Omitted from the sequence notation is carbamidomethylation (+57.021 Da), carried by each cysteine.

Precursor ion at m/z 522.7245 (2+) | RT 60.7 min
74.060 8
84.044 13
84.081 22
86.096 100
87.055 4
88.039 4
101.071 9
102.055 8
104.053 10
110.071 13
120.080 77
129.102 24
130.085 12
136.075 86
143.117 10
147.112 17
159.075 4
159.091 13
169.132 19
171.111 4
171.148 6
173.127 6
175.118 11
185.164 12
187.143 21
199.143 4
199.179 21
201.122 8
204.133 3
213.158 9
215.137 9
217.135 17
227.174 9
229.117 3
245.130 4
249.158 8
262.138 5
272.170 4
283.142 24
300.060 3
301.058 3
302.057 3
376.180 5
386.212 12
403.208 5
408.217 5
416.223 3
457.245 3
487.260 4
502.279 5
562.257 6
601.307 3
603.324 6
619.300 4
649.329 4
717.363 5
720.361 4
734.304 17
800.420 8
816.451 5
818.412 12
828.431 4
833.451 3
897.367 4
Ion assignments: 147.112 (y1 +K); 262.138 (y2 +D); 376.180 (y3 +N); 562.257 (y4 +W); 734.304 (y6 +GD); 897.367 (y7 +Y); 129.102 (y1-H2O); 130.085 (y1-NH3); 283.142 (a2); 84.081 (immonium K-NH3); 87.055 (immonium N); 88.039 (immonium D); 120.080 (immonium F); 136.075 (immonium Y); 159.091 (immonium W)
Candidate sequences: {"FYGDWNDK": "near certain"}
Modified residues: none; Formula: C49H61N11O15; Calculated monoisotopic mass: 1043.4349 Da; From protein: Obg-like ATPase 1 (LOC115597645, A0A671YQK5); Organism: Sparus aurata; Neutral mass: 1043.434 Da

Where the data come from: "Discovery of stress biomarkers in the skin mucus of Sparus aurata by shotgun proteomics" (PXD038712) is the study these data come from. The sample analysed here came from Sparus aurata. Sample conditions: material: skin mucus; treatment: repeated net-handling. Proteins were digested with trypsin. MS/MS acquired on Q Exactive.